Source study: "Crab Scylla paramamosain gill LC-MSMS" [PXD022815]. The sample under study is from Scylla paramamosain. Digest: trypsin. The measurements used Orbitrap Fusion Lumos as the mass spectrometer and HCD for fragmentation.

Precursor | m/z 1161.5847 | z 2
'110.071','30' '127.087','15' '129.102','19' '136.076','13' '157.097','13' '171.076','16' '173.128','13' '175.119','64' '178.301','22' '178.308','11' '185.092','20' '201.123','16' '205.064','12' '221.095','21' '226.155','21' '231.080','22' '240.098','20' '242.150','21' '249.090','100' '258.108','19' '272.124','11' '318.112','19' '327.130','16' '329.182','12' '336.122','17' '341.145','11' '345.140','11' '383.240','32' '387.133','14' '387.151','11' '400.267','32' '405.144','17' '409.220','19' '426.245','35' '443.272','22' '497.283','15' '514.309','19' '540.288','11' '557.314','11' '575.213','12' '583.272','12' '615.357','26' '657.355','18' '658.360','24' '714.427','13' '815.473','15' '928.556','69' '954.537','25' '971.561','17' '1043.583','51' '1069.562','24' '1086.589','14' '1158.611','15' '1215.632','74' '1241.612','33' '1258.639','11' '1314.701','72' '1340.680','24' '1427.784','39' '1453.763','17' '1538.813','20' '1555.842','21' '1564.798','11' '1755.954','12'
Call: not identified